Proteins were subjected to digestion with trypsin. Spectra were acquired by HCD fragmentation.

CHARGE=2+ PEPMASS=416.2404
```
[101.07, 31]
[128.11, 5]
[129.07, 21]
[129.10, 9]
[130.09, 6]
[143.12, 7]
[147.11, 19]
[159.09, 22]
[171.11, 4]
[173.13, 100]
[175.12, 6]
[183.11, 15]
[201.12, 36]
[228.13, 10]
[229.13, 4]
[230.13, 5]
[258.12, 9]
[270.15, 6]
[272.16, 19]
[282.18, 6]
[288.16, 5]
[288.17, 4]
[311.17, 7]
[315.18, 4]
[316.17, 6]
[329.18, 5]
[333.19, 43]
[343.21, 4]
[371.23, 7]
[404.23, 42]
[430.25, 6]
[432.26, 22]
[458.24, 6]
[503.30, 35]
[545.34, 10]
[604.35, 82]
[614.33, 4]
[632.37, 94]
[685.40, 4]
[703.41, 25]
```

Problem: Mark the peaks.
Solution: 147.11 is y1, 333.19 is y2, 404.23 is y3, 503.30 is y4, 604.35 is y5, 703.41 is y6, 129.07 is b2, 228.13 is b3, 329.18 is b4, 129.10 is y1-H2O, 130.09 is y1-NH3, 315.18 is y2-H2O, 316.17 is y2-NH3, 685.40 is y6-H2O, 343.21 is y6-H2O^2+, 311.17 is b4-H2O, 101.07 is a2, 143.12 is internal AV-CO, 171.11 is internal AV, 173.13 is internal VT-CO, 183.11 is internal VT-H2O, 201.12 is internal VT, 230.13 is internal AW-CO, 258.12 is internal AW, 272.16 is internal AVT, 371.23 is internal AVTV, 458.24 is internal TVAW, 159.09 is immonium W

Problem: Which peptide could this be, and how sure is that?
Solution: GAVTVAWK - 0.99

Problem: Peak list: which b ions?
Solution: b2, b3 and b4.

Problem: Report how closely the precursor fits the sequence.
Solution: Against the calculated m/z of 416.2398, the error is +1.5 ppm.